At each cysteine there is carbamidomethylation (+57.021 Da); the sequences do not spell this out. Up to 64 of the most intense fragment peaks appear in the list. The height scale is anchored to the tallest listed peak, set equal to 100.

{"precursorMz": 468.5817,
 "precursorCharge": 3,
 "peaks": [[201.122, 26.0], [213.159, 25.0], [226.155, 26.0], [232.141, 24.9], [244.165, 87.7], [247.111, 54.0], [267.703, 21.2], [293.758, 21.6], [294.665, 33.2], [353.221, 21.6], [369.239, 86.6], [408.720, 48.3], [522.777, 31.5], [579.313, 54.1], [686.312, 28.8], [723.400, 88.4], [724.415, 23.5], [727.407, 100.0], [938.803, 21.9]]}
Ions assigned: y2 +GR 232.141, y5^2 +AER 294.665, y7^2 +LD 408.720, y9^2 +ID 522.777, y10^2 +I 579.313, b2 +VM(ox) 247.111
Candidate: VM(ox)IIDLDAERGR
How sure: probable, 90%
Close rivals: none close
Modifications: oxidation on M2
Chemical formula: C58H102N18O20S
Precursor mass error: -0.4 ppm
Bonds covered: 5 of 11
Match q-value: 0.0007
Measured neutral mass: 1402.723 Da
Residues the ladder does not order: V1-M2, I4-D5, L6-D7, A8-R10, G11-R12

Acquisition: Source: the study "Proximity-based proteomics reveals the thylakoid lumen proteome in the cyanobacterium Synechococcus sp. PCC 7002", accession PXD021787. Species in the dataset: Synechococcus sp. and Picosynechococcus sp. PCC 7002. Sample details: strain: PCC 7002; material: cells; medium: A+ medium, 37 °C, continuous light; treatment: biotin-phenol 2.5 mM 30 min then H2O2 10 mM 1 min (APEX2 labelling); extract: streptavidin enrichment of biotinylated proteins, on-bead trypsin digest. The proteins had been digested by trypsin. Run on Q Exactive HF-X. Where isotope peaks gave a fragment's charge, it was converted to its singly charged m/z.